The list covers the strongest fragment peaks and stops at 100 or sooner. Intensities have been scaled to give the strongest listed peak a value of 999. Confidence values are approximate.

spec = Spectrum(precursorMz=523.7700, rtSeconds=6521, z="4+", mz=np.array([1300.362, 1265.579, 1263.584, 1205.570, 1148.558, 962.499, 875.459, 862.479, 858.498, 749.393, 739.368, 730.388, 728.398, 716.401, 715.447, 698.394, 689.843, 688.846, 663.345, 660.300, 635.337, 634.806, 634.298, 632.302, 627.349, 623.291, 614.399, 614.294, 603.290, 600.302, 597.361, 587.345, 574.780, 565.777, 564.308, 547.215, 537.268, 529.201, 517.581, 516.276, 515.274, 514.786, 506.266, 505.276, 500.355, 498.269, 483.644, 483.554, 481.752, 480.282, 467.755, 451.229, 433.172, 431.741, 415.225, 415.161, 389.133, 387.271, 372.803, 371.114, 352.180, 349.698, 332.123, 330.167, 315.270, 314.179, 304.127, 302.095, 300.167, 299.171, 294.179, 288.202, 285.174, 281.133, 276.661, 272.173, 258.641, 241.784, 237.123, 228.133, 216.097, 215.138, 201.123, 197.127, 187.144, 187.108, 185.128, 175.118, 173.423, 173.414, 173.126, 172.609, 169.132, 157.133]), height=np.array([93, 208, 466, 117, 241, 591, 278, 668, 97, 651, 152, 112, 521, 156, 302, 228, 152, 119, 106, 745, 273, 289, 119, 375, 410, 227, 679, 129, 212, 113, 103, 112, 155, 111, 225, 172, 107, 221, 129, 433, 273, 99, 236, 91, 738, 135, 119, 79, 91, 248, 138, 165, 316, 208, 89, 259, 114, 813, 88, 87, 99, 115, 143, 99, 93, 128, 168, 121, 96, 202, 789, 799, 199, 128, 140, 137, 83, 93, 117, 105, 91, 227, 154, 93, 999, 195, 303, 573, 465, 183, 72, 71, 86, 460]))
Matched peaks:
m/z 294.18: y2 +FK
m/z 480.28: y3 +K[+58.0055]
m/z 627.35: y4 +F
m/z 314.18: y4²⁺
m/z 728.40: y5 +T
m/z 875.46: y6 +F
m/z 962.50: y7 +S
m/z 481.75: y7²⁺
m/z 1148.56: y9 +GE
m/z 574.78: y9²⁺
m/z 1263.58: y10 +D
m/z 632.30: y10²⁺
m/z 688.85: y11²⁺ +I
m/z 739.37: y12²⁺ +T
m/z 415.23: b4
m/z 516.28: b5 +T
m/z 258.64: b5²⁺
m/z 716.40: b7 +VT
m/z 565.78: b11²⁺
m/z 600.30: b16³⁺
m/z 537.27: y8-H2O²⁺
m/z 623.29: y10-H2O²⁺
m/z 498.27: b5-H2O
m/z 299.17: b6-H2O²⁺
m/z 698.39: b7-H2O
m/z 349.70: b7-H2O²⁺
m/z 302.10: internal-DGE
m/z 330.17: internal-TID
Assignment: TGKQTVTIDGESFTFK[+58.0055]FK [more likely than not]

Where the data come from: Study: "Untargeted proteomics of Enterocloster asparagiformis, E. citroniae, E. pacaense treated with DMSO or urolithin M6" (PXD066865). Digestion enzyme: trypsin. Data were collected on Orbitrap Fusion.